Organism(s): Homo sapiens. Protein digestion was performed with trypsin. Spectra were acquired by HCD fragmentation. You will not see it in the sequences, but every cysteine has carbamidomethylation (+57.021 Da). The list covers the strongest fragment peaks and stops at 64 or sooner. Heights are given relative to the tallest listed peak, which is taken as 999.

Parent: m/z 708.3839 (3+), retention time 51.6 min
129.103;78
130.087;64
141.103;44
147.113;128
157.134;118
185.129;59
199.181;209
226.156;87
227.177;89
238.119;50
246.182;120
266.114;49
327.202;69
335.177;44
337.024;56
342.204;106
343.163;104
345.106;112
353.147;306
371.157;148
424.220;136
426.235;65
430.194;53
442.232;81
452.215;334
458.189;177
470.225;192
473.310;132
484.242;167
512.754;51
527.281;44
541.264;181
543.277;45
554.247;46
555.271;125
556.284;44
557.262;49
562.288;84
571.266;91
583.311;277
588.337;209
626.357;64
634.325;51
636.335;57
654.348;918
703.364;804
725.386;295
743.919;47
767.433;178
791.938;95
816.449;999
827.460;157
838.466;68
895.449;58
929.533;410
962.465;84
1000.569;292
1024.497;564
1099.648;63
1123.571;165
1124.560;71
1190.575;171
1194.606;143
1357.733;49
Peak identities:
ion	m/z
y1	147.113
y2	246.182
y4	473.310
y5	588.337
y6	703.364
y7	816.449
y8	929.533
y9	1000.569
y10	1099.648
y12	1357.733
y14^2+	791.938
y15^2+	827.460
b4	371.157
b5	470.225
b6	541.264
b9	895.449
b10	1024.497
b10^2+	512.754
b11	1123.571
b11^2+	562.288
b12	1194.606
b13^2+	654.348
y1-18	129.103
y1-17	130.087
b3-18	266.114
b4-18	353.147
b5-18	452.215
a4	343.163
a5	442.232
int. AI-28	157.134
int. AI	185.129
int. IL-28	199.181
int. PK	226.156
int. IL	227.177
int. NLV	327.202
int. ILD	342.204
int. DDN	345.106
int. APKE	426.235
int. LDDN	458.189
int. PKEE	484.242
int. PKEEV	583.311
Rank 1: (-17.03)-QTASVAPKEEVAILDDNLVK (confidence 99%)
Elemental formula: C93H155N23O33 | Theoretical neutral mass: 2122.1158 Da | Precursor mass error: +6.6 ppm | Share of listed intensity explained: 82% | Source protein: Sodium/iodide cotransporter (SLC5A5, Q92911) | Protein positions: 570-589 | Measured neutral mass: 2122.130 Da | Residues the ladder does not order: Q1-S4, P7-K8, N17-L18